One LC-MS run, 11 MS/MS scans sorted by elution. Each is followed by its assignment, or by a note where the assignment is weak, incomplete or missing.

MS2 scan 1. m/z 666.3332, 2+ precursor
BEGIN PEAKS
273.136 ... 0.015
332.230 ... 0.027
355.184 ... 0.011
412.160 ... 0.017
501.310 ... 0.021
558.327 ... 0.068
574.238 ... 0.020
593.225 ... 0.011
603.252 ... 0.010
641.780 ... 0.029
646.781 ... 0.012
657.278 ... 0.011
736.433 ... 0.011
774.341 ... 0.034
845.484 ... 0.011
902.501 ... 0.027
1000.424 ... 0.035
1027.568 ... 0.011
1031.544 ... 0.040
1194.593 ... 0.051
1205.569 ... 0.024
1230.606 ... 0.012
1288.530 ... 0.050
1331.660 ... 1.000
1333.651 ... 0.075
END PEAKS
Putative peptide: HYEGSTVPEK(+57.02)K
Certainty: 70%
Lower-ranked matches: HYEGSTVPEKK(+57.02) (prob. 5%)
The fragments leave the site open.
Precursor neutral mass: 1330.652 Da
Ions assigned under the best match: y2 at 332.230, y4 at 558.327, y7 at 845.484, y8 at 902.501, y9 at 1031.544, y10 at 1194.593, b7 at 774.341, b9 at 1000.424, b3-H2O at 412.160, a2 at 273.136, precursor at 1331.660

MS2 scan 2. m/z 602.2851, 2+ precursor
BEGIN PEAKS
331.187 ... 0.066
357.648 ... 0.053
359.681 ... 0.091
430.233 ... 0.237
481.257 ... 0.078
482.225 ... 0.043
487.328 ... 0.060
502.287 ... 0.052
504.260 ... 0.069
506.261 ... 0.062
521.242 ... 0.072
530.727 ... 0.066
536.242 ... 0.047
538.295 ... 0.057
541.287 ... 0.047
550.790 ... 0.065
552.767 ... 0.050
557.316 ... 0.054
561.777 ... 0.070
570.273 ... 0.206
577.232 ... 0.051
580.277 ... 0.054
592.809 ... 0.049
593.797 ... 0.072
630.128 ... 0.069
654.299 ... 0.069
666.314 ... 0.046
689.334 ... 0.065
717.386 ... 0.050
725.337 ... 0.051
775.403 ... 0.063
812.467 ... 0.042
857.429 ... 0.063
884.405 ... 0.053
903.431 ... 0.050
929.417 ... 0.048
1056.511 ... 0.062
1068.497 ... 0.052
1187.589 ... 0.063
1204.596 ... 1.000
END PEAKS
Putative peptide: HYEGSTVPE(+57.02)K
Certainty: 30%
Lower-ranked matches: n/a
Precursor neutral mass: 1202.556 Da
Ions assigned: y3 at 430.233, y6 at 717.386, y8 at 903.431

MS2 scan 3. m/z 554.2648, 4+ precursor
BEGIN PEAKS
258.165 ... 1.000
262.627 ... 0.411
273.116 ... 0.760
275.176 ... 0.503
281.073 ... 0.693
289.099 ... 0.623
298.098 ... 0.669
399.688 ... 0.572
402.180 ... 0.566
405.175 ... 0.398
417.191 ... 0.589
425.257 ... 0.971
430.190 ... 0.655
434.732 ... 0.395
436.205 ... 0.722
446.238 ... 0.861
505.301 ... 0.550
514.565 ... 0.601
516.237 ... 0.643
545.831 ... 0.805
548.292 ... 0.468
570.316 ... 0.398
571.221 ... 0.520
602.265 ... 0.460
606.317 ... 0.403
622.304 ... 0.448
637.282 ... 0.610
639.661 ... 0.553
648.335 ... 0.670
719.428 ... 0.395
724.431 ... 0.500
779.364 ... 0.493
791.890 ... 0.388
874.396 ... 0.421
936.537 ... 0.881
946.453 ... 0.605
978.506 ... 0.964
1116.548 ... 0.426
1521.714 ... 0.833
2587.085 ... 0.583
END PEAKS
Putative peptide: unknown
Precursor neutral mass: 2213.030 Da

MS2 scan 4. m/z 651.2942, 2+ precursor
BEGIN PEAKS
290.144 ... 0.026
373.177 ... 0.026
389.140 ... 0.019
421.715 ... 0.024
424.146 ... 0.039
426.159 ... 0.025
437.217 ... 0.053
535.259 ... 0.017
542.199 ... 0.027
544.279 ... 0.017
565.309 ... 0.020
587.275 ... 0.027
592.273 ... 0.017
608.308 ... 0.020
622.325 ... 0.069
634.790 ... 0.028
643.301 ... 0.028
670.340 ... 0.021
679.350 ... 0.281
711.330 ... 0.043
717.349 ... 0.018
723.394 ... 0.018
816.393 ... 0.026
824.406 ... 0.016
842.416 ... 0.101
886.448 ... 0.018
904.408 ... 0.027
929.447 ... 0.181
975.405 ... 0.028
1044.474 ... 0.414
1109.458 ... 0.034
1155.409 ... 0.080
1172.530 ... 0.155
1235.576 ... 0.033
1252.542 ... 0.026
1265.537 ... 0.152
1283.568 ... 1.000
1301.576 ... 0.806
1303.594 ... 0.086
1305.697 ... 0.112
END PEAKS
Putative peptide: EQDSYGGKFDR
Certainty: 99%
Lower-ranked matches: n/a
Mods: none | Chemical formula: C55H80N16O21 | Protein match: Serum amyloid P-component (APCS, P02743) | Precursor neutral mass: 1300.574 Da | Order not fixed by the main ion series: D10-R11
Ions assigned: y2 at 290.144, y3 at 437.217, y4 at 565.309, y5 at 622.325, y6 at 679.350, y7 at 842.416, y7++ at 421.715, y8 at 929.447, y9 at 1044.474, y10 at 1172.530, y7-H2O at 824.406, b10-H2O at 1109.458, precursor at 1301.576

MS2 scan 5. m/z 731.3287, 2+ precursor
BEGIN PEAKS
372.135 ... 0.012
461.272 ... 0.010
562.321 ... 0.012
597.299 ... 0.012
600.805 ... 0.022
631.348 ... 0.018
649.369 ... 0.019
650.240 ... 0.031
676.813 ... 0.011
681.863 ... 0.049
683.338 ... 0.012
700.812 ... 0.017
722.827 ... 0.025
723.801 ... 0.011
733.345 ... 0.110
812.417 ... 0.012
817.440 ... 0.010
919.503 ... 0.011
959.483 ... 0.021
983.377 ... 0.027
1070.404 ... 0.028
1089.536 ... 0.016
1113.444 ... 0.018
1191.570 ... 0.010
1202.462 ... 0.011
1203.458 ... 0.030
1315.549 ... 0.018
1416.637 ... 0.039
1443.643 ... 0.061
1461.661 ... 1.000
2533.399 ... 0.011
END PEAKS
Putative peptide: QC(+57.02)T(-18.01)MFYSTSNIK
Certainty: 25%
Lower-ranked matches: n/a
Precursor neutral mass: 1460.643 Da
Ions assigned: y4 at 461.272, y5 at 562.321, y7 at 812.417, y8 at 959.483, b3 at 372.135, b5 at 650.240, b10 at 1202.462, b11 at 1315.549, y6-H2O at 631.348, b8-H2O at 983.377, b9-H2O at 1070.404, precursor at 1461.661

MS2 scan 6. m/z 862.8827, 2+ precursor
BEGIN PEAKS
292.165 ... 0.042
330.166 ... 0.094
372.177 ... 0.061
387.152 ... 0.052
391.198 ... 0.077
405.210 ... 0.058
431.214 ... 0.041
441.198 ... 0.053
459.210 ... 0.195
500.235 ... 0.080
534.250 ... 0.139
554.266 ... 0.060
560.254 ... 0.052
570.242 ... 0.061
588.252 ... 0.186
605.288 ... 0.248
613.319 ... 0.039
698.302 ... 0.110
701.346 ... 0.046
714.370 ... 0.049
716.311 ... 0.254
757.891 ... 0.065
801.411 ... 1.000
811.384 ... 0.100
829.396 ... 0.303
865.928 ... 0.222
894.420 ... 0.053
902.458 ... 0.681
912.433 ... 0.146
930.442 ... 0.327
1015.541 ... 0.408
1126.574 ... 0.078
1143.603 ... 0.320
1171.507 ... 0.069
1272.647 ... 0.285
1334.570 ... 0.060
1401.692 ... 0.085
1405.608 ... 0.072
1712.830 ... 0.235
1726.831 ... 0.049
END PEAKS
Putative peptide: (+57.02)-VYAYYNLEESC(+57.02)TR
Certainty: 35%
Lower-ranked matches: n/a
Precursor neutral mass: 1723.751 Da
Ions assigned: y9 at 1171.507, y10 at 1334.570, y11 at 1405.608, b3 at 391.198, b4 at 554.266, a2 at 292.165

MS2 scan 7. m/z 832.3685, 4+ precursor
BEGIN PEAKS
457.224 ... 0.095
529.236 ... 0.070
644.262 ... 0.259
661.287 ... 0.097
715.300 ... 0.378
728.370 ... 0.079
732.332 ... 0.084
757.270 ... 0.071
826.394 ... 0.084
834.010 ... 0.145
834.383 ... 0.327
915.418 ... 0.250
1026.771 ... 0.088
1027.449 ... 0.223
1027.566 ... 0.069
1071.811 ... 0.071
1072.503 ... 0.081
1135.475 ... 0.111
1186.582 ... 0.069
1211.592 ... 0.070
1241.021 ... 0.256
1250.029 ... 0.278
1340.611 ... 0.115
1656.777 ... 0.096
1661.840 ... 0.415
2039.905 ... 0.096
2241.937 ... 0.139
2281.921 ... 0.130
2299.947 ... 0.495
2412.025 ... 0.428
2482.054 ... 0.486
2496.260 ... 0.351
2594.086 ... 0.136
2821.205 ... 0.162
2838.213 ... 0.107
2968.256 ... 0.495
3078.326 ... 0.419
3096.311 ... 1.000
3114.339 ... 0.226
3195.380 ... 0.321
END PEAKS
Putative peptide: unidentified
Precursor neutral mass: 3325.445 Da

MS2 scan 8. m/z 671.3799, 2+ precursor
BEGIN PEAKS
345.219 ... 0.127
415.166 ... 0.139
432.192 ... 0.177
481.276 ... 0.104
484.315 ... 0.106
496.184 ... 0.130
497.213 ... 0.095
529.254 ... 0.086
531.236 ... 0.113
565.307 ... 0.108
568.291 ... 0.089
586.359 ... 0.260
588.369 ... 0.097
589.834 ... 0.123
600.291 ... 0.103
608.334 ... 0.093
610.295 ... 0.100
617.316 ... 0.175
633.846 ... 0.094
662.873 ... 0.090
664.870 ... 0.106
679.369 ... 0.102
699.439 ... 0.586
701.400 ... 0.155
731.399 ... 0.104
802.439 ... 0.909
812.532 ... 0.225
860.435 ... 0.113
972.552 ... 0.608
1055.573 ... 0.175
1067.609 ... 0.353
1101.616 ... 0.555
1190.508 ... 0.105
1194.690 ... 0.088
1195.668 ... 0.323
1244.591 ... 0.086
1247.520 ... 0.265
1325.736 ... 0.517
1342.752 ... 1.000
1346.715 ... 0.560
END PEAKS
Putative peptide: FQNS(-18.01)AILTIQPK
Certainty: 25%
Lower-ranked matches: n/a
Precursor neutral mass: 1340.745 Da
Ions assigned: y5 at 586.359, y6 at 699.439, y7 at 812.532, y11 at 1194.690, b11 at 1195.668, precursor-NH3++ at 662.873

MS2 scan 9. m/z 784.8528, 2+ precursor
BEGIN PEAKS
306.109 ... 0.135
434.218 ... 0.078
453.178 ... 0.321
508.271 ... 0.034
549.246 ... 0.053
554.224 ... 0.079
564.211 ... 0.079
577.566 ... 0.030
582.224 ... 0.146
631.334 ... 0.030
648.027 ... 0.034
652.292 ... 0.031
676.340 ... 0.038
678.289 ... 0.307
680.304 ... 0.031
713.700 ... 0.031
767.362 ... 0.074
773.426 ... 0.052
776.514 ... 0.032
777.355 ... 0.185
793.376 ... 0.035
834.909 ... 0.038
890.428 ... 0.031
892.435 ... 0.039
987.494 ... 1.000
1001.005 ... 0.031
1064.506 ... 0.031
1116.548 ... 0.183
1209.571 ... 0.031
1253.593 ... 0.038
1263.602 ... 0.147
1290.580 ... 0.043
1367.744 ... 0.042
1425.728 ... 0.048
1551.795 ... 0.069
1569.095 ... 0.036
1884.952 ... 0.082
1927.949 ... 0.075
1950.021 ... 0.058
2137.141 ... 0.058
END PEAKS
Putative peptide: SW(+31.99)FEPLVEDMQR
Certainty: 90%
Lower-ranked matches: n/a
Mods: dioxidation on W2 | Chemical formula: C69H101N17O23S | Protein match: Apolipoprotein E (APOE, P02649) | Precursor neutral mass: 1567.691 Da | Order not fixed by the main ion series: S1-W2, P5-L6, M10-R12
Ions assigned: y3 at 434.218, y4 at 549.246, y5 at 678.289, y6 at 777.355, y8 at 987.494, y9 at 1116.548, y10 at 1263.602, b2 at 306.109, b3 at 453.178, b4 at 582.224, b4-H2O at 564.211, a4 at 554.224

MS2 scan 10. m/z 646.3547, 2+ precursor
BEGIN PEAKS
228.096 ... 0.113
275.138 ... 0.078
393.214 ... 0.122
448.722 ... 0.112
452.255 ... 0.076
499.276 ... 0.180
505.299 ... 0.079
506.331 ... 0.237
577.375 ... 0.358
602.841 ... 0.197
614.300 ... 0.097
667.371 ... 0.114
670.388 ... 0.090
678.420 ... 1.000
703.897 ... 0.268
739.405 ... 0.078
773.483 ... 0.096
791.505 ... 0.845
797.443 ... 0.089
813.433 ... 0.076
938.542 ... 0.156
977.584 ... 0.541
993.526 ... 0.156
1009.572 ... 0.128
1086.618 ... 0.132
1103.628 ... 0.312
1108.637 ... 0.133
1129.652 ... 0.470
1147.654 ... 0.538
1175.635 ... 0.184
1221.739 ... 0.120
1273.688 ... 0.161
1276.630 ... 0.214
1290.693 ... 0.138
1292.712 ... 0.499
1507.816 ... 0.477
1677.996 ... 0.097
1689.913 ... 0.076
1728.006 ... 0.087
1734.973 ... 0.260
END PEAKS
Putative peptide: GSST(-18.01)WLTAFVLK
Certainty: 45%
Lower-ranked matches: GSS(-18.01)TWLTAFVLK (prob. 40%)
The fragments leave the site open.
Protein match: Complement C4-B (C4B, P0C0L5) | Precursor neutral mass: 1290.695 Da
Ions assigned under the best match: y4 at 506.331, y5 at 577.375, y6 at 678.420, y7 at 791.505, y8 at 977.584, y10 at 1147.654, b6 at 614.300, y10-H2O at 1129.652

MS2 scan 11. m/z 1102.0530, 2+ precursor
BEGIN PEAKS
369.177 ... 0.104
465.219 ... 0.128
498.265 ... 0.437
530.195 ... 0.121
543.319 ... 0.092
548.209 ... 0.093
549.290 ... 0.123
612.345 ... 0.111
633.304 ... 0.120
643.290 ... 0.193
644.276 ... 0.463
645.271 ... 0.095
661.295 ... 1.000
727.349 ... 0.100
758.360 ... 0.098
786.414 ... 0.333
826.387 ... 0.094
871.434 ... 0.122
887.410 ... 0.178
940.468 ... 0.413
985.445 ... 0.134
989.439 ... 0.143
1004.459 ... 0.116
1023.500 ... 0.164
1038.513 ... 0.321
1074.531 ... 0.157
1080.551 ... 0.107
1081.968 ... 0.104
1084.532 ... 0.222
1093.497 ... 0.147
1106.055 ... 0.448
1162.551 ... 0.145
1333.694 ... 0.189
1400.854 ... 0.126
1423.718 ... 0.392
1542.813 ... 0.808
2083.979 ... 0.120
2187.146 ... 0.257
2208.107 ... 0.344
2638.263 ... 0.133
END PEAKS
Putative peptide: SAGW(+31.99)NIPIGLLYC(+57.02)DLPEPR
Certainty: 35%
Lower-ranked matches: n/a
Precursor neutral mass: 2202.091 Da
Ions assigned: y4 at 498.265, y9 at 1162.551, y13 at 1542.813, b5 at 548.209, b6 at 661.295, b7 at 758.360, b8 at 871.434, b5-H2O at 530.195, b6-H2O at 643.290, b6-NH3 at 644.276, a6 at 633.304

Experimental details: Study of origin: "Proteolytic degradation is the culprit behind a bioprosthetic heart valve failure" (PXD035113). In terms of species, the sample is from Homo sapiens. Peptides were generated by digestion with trypsin. For these measurements the instrument was maXis.